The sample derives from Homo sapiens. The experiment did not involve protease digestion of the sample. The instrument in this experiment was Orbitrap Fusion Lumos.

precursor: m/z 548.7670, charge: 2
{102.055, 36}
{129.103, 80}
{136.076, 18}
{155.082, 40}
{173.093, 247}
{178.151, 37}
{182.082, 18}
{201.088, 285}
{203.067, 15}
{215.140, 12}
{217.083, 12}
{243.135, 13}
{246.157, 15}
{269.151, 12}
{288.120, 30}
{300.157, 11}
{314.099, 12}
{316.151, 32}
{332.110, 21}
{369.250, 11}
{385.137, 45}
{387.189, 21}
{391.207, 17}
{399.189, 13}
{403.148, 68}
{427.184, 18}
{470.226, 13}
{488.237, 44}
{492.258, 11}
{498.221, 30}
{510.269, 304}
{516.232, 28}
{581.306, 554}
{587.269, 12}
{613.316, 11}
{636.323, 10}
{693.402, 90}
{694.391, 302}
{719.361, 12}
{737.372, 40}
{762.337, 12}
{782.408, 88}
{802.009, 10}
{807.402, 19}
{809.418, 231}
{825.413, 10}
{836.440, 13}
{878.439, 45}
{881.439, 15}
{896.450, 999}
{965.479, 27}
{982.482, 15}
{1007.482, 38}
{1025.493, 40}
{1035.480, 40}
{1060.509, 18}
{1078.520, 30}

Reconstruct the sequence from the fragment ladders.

Converting the precursor at m/z 548.7670 (2+) to neutral mass gives 1095.519 Da.

The y series is read from the C-terminus and starts from water plus a proton (19.018):
y2 246.157: +227.139 = a mass that would fit A + R, or L/I + N, or Q + V
y4 510.269: +264.112 = a mass that would fit T + Y
y5 581.306: +71.037 = A
y6 694.391: +113.085 = L/I
y7 809.418: +115.027 = D
y8 896.450: +87.032 = S
y9 1025.493: +129.043 = E
Gap from the last y ion to MH+: 71.03 = A

Series: b; read from: N-terminus; start: a proton (1.007):
b2 201.088: +200.081 = a mass that would fit A + E, or C + P
b3 288.120: +87.032 = S
b4 403.148: +115.028 = D
b5 516.232: +113.084 = L/I
b6 587.269: +71.037 = A
b ion 1007.482: +420.213 = unidentified residues
Subtract the last b ion from the whole peptide (MH+, less water): 71.03 = A

Between the cleavages of b 1007.482 and y 246.157, by the precursor mass: 156.10 = R

What the steps support is AESDLA{264.112}RA; they leave the rest open. L is written for L/I.

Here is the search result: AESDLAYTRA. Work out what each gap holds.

YT accounts for the 264.112 gap (calc. 264.111).
Its calculated mass is 1095.520 Da, and the precursor gives 1095.519.

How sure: 99%
Fragment annotation: 246.157 (y2) | 510.269 (y4) | 581.306 (y5) | 694.391 (y6) | 809.418 (y7) | 896.450 (y8) | 1025.493 (y9) | 201.088 (b2) | 288.120 (b3) | 403.148 (b4) | 516.232 (b5) | 587.269 (b6) | 1007.482 (b9) | 492.258 (y4-H2O) | 878.439 (y8-H2O) | 385.137 (b4-H2O) | 498.221 (b5-H2O) | 173.093 (a2) | 488.237 (a5) | 203.067 (int SD) | 217.083 (int ES) | 300.157 (int DLA) | 314.099 (int ESD-H2O) | 316.151 (int SDL) | 332.110 (int ESD) | 387.189 (int SDLA) | 102.055 (imm(E)) | 136.076 (imm(Y))